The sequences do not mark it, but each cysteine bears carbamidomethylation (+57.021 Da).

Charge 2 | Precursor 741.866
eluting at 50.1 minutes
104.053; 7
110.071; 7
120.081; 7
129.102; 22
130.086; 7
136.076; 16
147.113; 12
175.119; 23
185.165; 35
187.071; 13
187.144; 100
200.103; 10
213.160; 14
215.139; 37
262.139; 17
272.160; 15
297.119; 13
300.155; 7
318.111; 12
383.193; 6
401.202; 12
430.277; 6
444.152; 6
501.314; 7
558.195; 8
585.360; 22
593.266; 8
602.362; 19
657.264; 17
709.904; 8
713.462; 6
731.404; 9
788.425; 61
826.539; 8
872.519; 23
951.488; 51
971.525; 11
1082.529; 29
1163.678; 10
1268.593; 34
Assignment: TLGEMYGETAAAIR (prob. 0.99)
Modified residues: none
Intensity explained: 63%
Backbone bonds with an ion: 10 of 13
Measured neutral mass: 1481.717 Da
Order not fixed by the main ion series: T1-L2, A11-I13
Ions assigned:
175.119  y1
430.277  y4
501.314  y5
602.362  y6
731.404  y7
788.425  y8
951.488  y9
1082.529  y10
1268.593  y12
215.139  b2
272.160  b3
401.202  b4
383.193  b4-H2O
187.144  a2
187.071  internal-GE
300.155  internal-LGE
318.111  internal-GEM
104.053  imm(M)
136.076  imm(Y)

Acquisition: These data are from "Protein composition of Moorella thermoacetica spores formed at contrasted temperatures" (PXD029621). organism=Moorella thermoacetica ATCC 39073. The study asks how sporulation temperature affects the structure and protein composition of Moorella thermoacetica spores. Spores were produced at the optimal (55 °C) or low-limit (45 °C) temperature, and total spore protein extracts were compared by label-free shotgun proteomics on three biological replicates per temperature. Conditions of this sample: strain: ATCC 39073; material: spores; treatment: sporulation at 55 °C; medium: meat liver agar; extract: total spore protein extract. Proteolysis was carried out with trypsin. Instrument: Exactive Plus (fragmentation by HCD).